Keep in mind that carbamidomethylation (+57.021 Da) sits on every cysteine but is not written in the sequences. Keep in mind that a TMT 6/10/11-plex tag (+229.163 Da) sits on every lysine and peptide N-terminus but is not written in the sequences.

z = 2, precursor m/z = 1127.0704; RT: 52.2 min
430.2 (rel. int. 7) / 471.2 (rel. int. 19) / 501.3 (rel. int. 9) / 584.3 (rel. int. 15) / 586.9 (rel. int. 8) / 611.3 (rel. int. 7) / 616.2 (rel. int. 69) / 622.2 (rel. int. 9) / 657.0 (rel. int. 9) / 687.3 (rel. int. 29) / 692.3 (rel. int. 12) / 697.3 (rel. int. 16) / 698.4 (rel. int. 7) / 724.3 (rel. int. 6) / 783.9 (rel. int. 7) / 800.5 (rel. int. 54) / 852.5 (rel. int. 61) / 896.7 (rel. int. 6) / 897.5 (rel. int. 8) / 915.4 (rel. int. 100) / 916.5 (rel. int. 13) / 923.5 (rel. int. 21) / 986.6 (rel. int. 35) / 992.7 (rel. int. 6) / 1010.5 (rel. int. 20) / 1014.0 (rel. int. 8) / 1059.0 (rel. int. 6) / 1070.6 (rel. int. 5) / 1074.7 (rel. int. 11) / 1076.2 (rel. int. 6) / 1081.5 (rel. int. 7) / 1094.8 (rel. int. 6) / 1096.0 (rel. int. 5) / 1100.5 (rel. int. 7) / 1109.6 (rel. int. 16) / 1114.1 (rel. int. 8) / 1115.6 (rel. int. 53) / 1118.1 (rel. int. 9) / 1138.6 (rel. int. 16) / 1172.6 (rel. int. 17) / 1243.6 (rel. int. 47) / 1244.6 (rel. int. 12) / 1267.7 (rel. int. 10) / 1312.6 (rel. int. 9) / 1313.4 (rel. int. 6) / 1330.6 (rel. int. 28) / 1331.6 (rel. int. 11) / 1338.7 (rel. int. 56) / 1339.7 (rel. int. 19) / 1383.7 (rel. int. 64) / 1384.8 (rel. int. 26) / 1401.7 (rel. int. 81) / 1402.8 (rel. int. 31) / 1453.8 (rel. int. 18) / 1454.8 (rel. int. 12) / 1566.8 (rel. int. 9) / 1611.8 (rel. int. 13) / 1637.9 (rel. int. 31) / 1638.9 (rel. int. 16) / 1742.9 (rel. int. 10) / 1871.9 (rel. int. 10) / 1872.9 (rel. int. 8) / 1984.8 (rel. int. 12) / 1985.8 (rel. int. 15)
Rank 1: EAADAIDAEGASAPLMELLH, confident
Formula: C94[13C]4H158N23[15N]O34S
Monoisotopic mass: 2252.1198 Da
Share of listed intensity explained: 82%
Bonds covered: 15 of 19
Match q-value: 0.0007
Protein match: Junction plakoglobin (JUP, P14923)
Location: 616-635
Specificity: one end was not made by the enzyme
Stretches of unproven order: E1-A2, P14-L15, L18-H20
Peak labels:
430.2 (rel. int. 7) b2 / 471.2 (rel. int. 19) n/a / 501.3 (rel. int. 9) b3 / 584.3 (rel. int. 15) n/a / 586.9 (rel. int. 8) n/a / 611.3 (rel. int. 7) n/a / 616.2 (rel. int. 69) b4 / 622.2 (rel. int. 9) n/a / 657.0 (rel. int. 9) n/a / 687.3 (rel. int. 29) b5 / 692.3 (rel. int. 12) n/a / 697.3 (rel. int. 16) n/a / 698.4 (rel. int. 7) n/a / 724.3 (rel. int. 6) n/a / 783.9 (rel. int. 7) y15++ / 800.5 (rel. int. 54) b6 / 852.5 (rel. int. 61) y7 / 896.7 (rel. int. 6) n/a / 897.5 (rel. int. 8) b7-H2O / 915.4 (rel. int. 100) b7 / 916.5 (rel. int. 13) b7 iso1 / 923.5 (rel. int. 21) y8 / 986.6 (rel. int. 35) b8 / 992.7 (rel. int. 6) n/a / 1010.5 (rel. int. 20) y9 / 1014.0 (rel. int. 8) n/a / 1059.0 (rel. int. 6) n/a / 1070.6 (rel. int. 5) n/a / 1074.7 (rel. int. 11) n/a / 1076.2 (rel. int. 6) n/a / 1081.5 (rel. int. 7) y10 / 1094.8 (rel. int. 6) n/a / 1096.0 (rel. int. 5) n/a / 1100.5 (rel. int. 7) n/a / 1109.6 (rel. int. 16) n/a / 1114.1 (rel. int. 8) n/a / 1115.6 (rel. int. 53) b9 / 1118.1 (rel. int. 9) precursor-H2O++ / 1138.6 (rel. int. 16) y11 / 1172.6 (rel. int. 17) b10 / 1243.6 (rel. int. 47) b11 / 1244.6 (rel. int. 12) b11 iso1 / 1267.7 (rel. int. 10) y12 / 1312.6 (rel. int. 9) b12-H2O / 1313.4 (rel. int. 6) n/a / 1330.6 (rel. int. 28) b12 / 1331.6 (rel. int. 11) b12 iso1 / 1338.7 (rel. int. 56) y13 / 1339.7 (rel. int. 19) y13 iso1 / 1383.7 (rel. int. 64) b13-H2O / 1384.8 (rel. int. 26) b13-H2O iso1 / 1401.7 (rel. int. 81) b13 / 1402.8 (rel. int. 31) b13 iso1 / 1453.8 (rel. int. 18) y14 / 1454.8 (rel. int. 12) y14 iso1 / 1566.8 (rel. int. 9) y15 / 1611.8 (rel. int. 13) b15 / 1637.9 (rel. int. 31) y16 / 1638.9 (rel. int. 16) y16 iso1 / 1742.9 (rel. int. 10) b16 / 1871.9 (rel. int. 10) b17 / 1872.9 (rel. int. 8) b17 iso1 / 1984.8 (rel. int. 12) n/a / 1985.8 (rel. int. 15) n/a

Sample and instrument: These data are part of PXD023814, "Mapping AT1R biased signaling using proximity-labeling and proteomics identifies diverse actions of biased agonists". Derived from Homo sapiens. The sample: material: cells (streptavidin-enriched proximity-labeled proteins); genotype: doxycycline-inducible AT1R-APEX overexpression; extract: biotin-streptavidin enrichment; method: TMT multiplexed labeling, Orbitrap. The digesting enzyme was trypsin. The peptide ions were fragmented by CID. Low-resolution MS/MS; allow 0.5 m/z on fragment masses.